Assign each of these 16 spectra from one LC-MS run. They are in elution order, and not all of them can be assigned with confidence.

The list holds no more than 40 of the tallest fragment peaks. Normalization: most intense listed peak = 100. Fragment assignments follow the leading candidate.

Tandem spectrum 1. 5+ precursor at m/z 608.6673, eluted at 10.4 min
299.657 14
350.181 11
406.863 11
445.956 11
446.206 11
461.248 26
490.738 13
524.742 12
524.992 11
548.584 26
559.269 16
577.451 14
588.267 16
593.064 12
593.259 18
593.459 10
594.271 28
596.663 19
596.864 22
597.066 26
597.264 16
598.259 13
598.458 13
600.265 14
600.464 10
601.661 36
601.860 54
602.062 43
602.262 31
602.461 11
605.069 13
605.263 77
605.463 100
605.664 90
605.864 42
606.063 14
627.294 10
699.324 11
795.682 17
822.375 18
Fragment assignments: y(17)+++ at 594.271 | y(16)+++ at 548.584 | y(4) at 461.248 | y(16)++ at 822.375 | y(23)+++ at 795.682 | y(10)++ at 559.269 | y(5)++ at 299.657 | y(9)++ at 490.738 | parent-NH3^5 at 605.069 | y(11)+++ at 406.863 | y(20)+++ at 699.324 | y(6)++ at 350.181 | y(18)+++ at 627.294
Peptide: RSGHSESSDSEVHSGGSHTHSGHTHSQAR with an M+1 precursor
Confidence in the match: fairly high, 90%
Close rivals: n/a
PTMs: none | From protein: Filaggrin-2 (FLG2, Q5D862) | Position in protein: 1877-1905 | Species: Homo sapiens | Observed mass: 3038.300 Da (M+1 peak) | Order taken from the database: R1-E6, S7-D9, S10-E11, S14-H18, S21-H23, S26-R29

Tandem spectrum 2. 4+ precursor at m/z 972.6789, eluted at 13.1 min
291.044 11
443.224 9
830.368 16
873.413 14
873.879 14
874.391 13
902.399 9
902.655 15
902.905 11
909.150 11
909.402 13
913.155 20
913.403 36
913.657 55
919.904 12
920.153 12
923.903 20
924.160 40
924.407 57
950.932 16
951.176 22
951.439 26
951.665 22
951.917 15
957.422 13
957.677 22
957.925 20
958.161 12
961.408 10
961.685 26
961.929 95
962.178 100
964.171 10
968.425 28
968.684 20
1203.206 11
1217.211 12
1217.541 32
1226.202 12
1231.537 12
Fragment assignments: y(11)-NH3 at 1217.541 | y(36)++++ at 957.925 | y(16)++ at 830.368 | y(8) at 873.413 | y(17)++ at 873.879 | b(17)++ at 919.904
Peptide: GHPGSSRGGRQ(+0.98)GYHHEHSVDSSGHSGSHHSHTTSQGR with an M+2 precursor
Confidence in the match: low, 45%
Close rivals: GHPGSSRGGRQGYHHEHSVDSSGHSGSHHSHTTSQGR with an M+3 precursor (very low, 15%)
Observed mass: 3886.686 Da (M+2 peak)

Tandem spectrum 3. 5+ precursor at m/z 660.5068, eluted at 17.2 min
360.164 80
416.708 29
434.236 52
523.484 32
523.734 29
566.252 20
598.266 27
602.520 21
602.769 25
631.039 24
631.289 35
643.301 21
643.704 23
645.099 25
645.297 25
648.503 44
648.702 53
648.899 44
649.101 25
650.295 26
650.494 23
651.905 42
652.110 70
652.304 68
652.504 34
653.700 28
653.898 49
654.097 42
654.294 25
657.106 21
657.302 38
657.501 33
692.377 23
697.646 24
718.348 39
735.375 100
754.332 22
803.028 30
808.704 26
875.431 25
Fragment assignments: b(7)++ at 360.164 | y(4) at 434.236 | b(8)++ at 416.708 | b(21)+++ at 697.646
Peptide: HGTTHGQIGDTTGHSHSGHGQSTQ(+0.98)RGSRTTGR with an M+1 precursor
Confidence in the match: very low, 20%
Close rivals: HGTTHGQIGDTTGHSHSGHGQ(+0.98)STQRGSRTTGR with an M+1 precursor (very low, 20%); HGTTHGQIGDTTGHSHSGHGQSTQRGSRTTGR with an M+2 precursor (very low, 20%)
Observed mass: 3297.498 Da (M+1 peak)

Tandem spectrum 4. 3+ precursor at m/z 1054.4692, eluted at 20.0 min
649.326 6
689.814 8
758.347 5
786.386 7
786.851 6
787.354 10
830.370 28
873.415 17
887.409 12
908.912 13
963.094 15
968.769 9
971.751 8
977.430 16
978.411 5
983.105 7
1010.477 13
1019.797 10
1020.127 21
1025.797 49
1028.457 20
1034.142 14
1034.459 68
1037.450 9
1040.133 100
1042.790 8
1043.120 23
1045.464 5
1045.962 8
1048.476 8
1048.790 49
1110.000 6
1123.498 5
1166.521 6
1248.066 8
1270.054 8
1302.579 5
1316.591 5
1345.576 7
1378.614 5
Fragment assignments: none made
Peptide: unidentified
Observed mass: 3160.386 Da

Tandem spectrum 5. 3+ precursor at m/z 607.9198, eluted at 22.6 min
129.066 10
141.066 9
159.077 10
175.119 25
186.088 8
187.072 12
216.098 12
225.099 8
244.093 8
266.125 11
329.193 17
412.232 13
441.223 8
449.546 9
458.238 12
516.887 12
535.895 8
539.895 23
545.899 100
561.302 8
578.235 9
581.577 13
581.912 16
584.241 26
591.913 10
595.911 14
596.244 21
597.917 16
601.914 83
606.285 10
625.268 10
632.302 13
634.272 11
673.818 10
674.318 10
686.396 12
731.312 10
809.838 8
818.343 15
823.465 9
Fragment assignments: y(16)+++ at 545.899 | parent-H2O+++ at 601.914 | y(17)+++ at 584.241 | y(1) at 175.119 | y(3) at 329.193 | y(16)++ at 818.343 | y(15)+++ at 516.887 | b(2) at 187.072 | y(12)++ at 634.272 | y(12)-H2O++ at 625.268 | y(14)++ at 731.312 | a(2) at 159.077 | y(16)-NH3++ at 809.838
Peptide: ADSSGHSQVGQGQSEGPR with a calcium ion in place of two protons (+37.947 Da); the site is not settled
Confidence in the match: low, 40%
Close rivals: n/a
Observed mass: 1820.738 Da

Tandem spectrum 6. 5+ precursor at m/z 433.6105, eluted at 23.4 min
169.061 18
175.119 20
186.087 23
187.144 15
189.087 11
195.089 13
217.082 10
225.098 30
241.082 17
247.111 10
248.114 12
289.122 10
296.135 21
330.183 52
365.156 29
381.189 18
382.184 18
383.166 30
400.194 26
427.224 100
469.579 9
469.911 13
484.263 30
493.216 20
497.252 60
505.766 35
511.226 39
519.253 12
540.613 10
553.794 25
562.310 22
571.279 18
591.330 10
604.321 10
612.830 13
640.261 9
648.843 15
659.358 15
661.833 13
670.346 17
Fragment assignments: y(8)++ at 427.224 | y(9)-NH3++ at 497.252 | y(6)++ at 330.183 | b(5) at 511.226 | y(9)++ at 505.766 | b(2) at 225.098 | b(4) at 383.166 | b(4)-H2O at 365.156 | y(10)-NH3++ at 553.794 | GQ internal at 186.087 | y(5) at 562.310 | b(3) at 296.135 | b(5)-H2O at 493.216 | y(1) at 175.119 | y(12)++ at 670.346 | y(6) at 659.358 | GH internal at 195.089 | y(11)++ at 612.830 | y(12)-NH3++ at 661.833 | DT-CO internal at 189.087 | b(5)-H2O++ at 247.111 | y(11)-NH3++ at 604.321 | DT internal at 217.082
Peptide: HSASQEGQDTIR(+0.98)GHPGSSRR
Confidence in the match: fairly high, 90%
Close rivals: n/a
PTMs: citrullination on R12 | From protein: Filaggrin (FLG, P20930) | Position in protein: 3424-3443 | Species: Homo sapiens | Observed mass: 2163.016 Da | Order taken from the database: H1-S2, E6-Q8, T10-I11, G13-H14, G16-R19

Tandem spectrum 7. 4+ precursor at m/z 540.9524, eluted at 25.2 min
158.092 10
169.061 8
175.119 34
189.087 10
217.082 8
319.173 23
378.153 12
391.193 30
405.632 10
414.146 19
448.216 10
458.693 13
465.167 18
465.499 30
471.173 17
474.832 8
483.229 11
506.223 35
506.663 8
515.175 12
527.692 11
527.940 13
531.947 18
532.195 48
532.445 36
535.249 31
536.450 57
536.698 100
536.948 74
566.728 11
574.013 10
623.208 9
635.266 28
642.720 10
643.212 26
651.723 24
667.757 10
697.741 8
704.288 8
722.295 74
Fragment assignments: parent-NH3++++ at 536.698 | y(6) at 722.295 | parent-NH3++++ 13C at 536.948 | parent-H2O++++ at 536.450 | y(4) at 506.223 | y(1) at 175.119 | y(3) at 391.193 | y(5) at 635.266 | y(8)++ at 458.693 | y(10)+++ at 378.153 | y(10)++ at 566.728 | a(2) at 158.092 | SE-CO internal at 189.087 | y(12)++ at 667.757 | y(6)-H2O at 704.288 | b(2)-NH3 at 169.061 | SE internal at 217.082
Peptide: QGSSVSQDSDSEGHSEDSER with a calcium ion in place of two protons (+37.947 Da) (unlocalised)
Confidence in the match: low, 40%
Close rivals: n/a
Observed mass: 2159.780 Da

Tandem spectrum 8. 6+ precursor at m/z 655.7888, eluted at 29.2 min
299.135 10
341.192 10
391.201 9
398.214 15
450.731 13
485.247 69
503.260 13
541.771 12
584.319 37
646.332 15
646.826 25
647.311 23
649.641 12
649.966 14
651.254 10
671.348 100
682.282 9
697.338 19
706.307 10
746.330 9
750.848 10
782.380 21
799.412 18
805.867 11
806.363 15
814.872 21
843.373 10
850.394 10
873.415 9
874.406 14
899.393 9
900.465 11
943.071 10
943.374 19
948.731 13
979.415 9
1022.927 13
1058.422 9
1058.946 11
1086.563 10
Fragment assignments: y(7) at 671.348 | y(5) at 485.247 | y(6) at 584.319 | b(13)-NH3++ at 647.311 | y(8)-NH3 at 782.380 | y(8) at 799.412 | y(4) at 398.214 | y(20)++ at 1022.927 | y(9)++ at 450.731 | y(9) at 900.465 | b(18)++ at 843.373 | y(3) at 341.192 | b(29)+++ at 943.071 | y(8)-H2O++ at 391.201 | y(19)++ at 979.415 | y(20)+++ at 682.282
Peptide: GQ(+0.98)ASSAVSDRGHRGSSGSQASDSEGHSENSDTQSVSGHGK with an M+1 precursor
Confidence in the match: low, 40%
Close rivals: GQASSAVSDRGHRGSSGSQASDSEGHSENSDTQSVSGHGK with an M+2 precursor (very low, 25%); GQASSAVSDRGHRGSSGSQ(+0.98)ASDSEGHSENSDTQSVSGHGK with an M+1 precursor (very low, 20%); GQASSAVSDRGHRGSSGSQASDSEGHSEN(+0.98)SDTQSVSGHGK with an M+1 precursor (very low, 10%)
From protein: Filaggrin (FLG, P20930) | Position in protein: 403-442 | Species: Homo sapiens | Observed mass: 3928.689 Da (M+1 peak)

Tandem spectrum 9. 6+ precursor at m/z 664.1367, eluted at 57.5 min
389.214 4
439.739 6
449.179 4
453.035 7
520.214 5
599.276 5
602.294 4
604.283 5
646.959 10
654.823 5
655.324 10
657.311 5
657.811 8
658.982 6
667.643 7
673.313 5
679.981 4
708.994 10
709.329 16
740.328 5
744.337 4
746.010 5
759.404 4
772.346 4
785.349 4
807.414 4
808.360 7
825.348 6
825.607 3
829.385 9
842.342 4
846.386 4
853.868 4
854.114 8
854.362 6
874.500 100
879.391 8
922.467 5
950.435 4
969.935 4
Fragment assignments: y(11)-NH3++ at 657.811 | y(7) at 922.467 | y(11)-H2O++ at 657.311 | y(10)++ at 602.294 | y(3) at 389.214 | y(6) at 759.404
Peptide: DSSRHSTSQEGQDTIHGHPGSSSGGRQGSHYEQLVDR with an M+3 precursor
Confidence in the match: very low, 20%
Close rivals: DSSRHSTSQEGQDTIHGHPGSSSGGRQ(+0.98)GSHYEQLVDR with an M+2 precursor (very low, 15%); DSSRHSTSQEGQ(+0.98)DTIHGHPGSSSGGRQGSHYEQLVDR with an M+2 precursor (very low, 10%); DSSRHSTSQ(+0.98)EGQDTIHGHPGSSSGGRQGSHYEQLVDR with an M+2 precursor (very low, 10%)
Observed mass: 3978.777 Da (M+3 peak)

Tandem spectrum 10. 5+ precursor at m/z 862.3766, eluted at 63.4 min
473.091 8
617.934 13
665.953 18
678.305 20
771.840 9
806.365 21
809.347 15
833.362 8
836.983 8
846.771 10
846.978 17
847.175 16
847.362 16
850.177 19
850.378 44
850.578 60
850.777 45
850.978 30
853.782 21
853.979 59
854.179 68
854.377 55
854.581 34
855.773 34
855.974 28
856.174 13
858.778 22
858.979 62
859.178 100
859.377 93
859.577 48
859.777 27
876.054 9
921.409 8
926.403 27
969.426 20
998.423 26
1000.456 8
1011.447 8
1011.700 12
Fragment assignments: parent-NH3^5 13C at 859.178 | parent-NH3^5 13C2 at 859.377 | parent-NH3^5 at 858.979 | parent-NH3^5 13C3 at 859.577 | y(16)++ at 926.403 | y(18)++ at 998.423 | parent-H2O^5 at 858.778 | y(7) at 806.365 | y(8) at 969.426 | y(6) at 678.305 | y(18)+++ at 665.953 | y(14)++ at 809.347 | y(16)+++ at 617.934 | y(25)+++ at 921.409 | b(15)-H2O++ at 833.362
Peptide: EHGHFSSLSQDSAYHSGIQSR(+0.98)GSPHSSSSYHYQSEGTER
Confidence in the match: low, 40%
Close rivals: EHGHFSSLSQDSAYHSGIQ(+0.98)SRGSPHSSSSYHYQSEGTER (very low, 5%); EHGHFSSLSQ(+0.98)DSAYHSGIQSRGSPHSSSSYHYQSEGTER (very low, 5%); EHGHFSSLSQDSAYHSGIQSRGSPHSSSSYHYQSEGTER with an M+1 precursor (very low, 5%)
Observed mass: 4306.847 Da

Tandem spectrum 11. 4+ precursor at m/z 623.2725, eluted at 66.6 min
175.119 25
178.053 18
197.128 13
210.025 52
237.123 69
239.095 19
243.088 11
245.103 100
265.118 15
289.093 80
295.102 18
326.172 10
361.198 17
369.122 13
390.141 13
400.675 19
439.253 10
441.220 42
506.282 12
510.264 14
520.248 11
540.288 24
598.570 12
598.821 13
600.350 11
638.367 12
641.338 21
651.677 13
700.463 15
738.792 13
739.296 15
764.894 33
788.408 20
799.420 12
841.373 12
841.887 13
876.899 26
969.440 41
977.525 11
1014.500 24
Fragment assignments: b(2) at 289.093 | y(3) at 441.220 | y(17)++ at 969.440 | y(15)++ at 876.899 | y(1) at 175.119 | y(8) at 1014.500 | y(4) at 540.288 | y(5) at 641.338 | y(6) at 788.408 | b(13)++ 13C at 739.296 | b(13)++ at 738.792 | b(3) at 390.141 | y(14)++ at 841.373
Peptide: EHTYGQAGSQHEEPEFTVHER with a sodium ion in place of a proton (+21.982 Da); the site is not settled
Confidence in the match: fairly high, 90%
Close rivals: n/a
From protein: Filaggrin-2 (FLG2, Q5D862) | Position in protein: 1596-1616 | Species: Homo sapiens | Observed mass: 2489.061 Da

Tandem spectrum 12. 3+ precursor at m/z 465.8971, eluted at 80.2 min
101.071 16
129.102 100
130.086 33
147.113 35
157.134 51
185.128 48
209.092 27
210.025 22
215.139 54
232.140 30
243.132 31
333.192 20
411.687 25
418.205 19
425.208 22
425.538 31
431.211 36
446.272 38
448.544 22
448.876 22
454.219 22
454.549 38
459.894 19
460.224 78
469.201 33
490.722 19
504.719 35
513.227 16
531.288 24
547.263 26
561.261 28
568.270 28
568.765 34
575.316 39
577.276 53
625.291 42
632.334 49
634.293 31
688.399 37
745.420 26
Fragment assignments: none made
Peptide: no peptide assigned
Observed mass: 1394.669 Da

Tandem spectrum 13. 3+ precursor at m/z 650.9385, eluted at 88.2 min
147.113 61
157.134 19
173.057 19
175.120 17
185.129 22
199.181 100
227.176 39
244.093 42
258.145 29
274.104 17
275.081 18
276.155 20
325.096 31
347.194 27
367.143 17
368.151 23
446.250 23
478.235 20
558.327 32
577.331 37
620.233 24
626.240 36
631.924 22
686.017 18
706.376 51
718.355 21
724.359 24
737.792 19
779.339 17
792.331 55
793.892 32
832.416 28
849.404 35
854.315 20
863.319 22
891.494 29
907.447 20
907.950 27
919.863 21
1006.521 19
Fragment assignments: a(2) at 199.181 | y(1) at 147.113 | b(2) at 227.176 | y(2)-H2O at 258.145 | y(3) at 347.194 | y(4) at 478.235 | y(2) at 276.155
Peptide: ILNEMRDQYEQMAEK plus an iron(III) ion in place of three protons (+52.911 Da), site not determined
Confidence in the match: low, 40%
Close rivals: n/a
Observed mass: 1949.794 Da

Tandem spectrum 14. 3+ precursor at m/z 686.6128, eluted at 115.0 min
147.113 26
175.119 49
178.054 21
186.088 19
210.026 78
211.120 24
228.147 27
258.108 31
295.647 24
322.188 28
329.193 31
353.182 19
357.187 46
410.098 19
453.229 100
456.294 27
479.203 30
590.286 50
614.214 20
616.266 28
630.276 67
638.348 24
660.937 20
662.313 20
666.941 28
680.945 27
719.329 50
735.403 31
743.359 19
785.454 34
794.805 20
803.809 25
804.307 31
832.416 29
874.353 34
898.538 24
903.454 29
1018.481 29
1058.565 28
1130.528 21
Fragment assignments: y(3) at 453.229 | y(4) at 590.286 | y(5) at 719.329 | y(1) at 175.119 | b(3) at 357.187 | a(3) at 329.193 | y(7) at 903.454 | y(8) at 1018.481 | y(6) at 832.416 | y(2) at 322.188 | b(2) at 228.147 | parent-NH3+++ at 680.945 | y(4)++ at 295.647 | b(2)-NH3 at 211.120
Peptide: AREGSEEDLDALEHMFR with an iron(III) ion in place of three protons (+52.911 Da) (unlocalised)
Confidence in the match: fairly high, 90%
Close rivals: n/a
From protein: Caspase-14 (CASP14, P31944) | Position in protein: 28-44 | Species: Homo sapiens | Observed mass: 2056.817 Da

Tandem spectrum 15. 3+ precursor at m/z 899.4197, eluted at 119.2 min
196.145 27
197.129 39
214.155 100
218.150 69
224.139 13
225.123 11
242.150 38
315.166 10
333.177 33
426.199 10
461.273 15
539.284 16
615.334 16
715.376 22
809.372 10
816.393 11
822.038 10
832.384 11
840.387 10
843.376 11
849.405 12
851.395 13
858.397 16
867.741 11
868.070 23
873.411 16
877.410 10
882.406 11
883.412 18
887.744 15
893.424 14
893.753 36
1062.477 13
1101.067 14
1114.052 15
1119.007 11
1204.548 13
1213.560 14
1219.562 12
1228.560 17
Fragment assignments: none made
Peptide: no peptide assigned
Observed mass: 2695.237 Da

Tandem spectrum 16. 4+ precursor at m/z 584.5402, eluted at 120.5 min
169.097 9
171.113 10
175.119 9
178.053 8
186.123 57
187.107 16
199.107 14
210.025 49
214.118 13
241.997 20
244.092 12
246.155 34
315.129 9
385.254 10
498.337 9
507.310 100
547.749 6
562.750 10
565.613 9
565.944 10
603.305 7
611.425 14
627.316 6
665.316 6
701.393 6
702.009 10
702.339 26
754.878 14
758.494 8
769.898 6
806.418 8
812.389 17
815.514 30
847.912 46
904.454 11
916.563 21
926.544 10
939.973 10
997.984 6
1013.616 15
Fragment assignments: a(2) at 186.123 | y(15)++ at 847.912 | y(2) at 246.155 | y(14)++ at 812.389 | y(13)++ at 754.878 | b(2) at 214.118 | y(16)++ at 904.454 | y(15)+++ 13C at 565.944 | y(17)++ at 939.973 | y(15)+++ at 565.613 | QDA internal at 315.129 | y(1) at 175.119 | y(16)+++ at 603.305 | y(6) at 701.393
Peptide: NVQDAIADAEQRGEHALK(+27.99)DAR
Confidence in the match: fairly high, 85%
Close rivals: n/a
PTMs: formylation on K18 | From protein: Keratin, type II cytoskeletal 2 epidermal (KRT2, P35908) | Position in protein: 419-439 | Species: Homo sapiens | Observed mass: 2334.132 Da | Order taken from the database: N1-V2, Q3-D4, A9-H15, A16-D19

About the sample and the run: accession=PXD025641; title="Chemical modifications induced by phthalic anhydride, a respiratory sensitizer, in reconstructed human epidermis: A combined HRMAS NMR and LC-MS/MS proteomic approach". Organism(s): Homo sapiens. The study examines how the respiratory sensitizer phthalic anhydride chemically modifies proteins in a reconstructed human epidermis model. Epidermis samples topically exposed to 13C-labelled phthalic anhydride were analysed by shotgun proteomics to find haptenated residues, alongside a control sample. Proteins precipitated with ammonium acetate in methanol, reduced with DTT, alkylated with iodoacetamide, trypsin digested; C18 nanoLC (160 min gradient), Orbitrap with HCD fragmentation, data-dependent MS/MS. Sample details: material: reconstructed human epidermis. Protease used: trypsin. MS used: Q Exactive HF.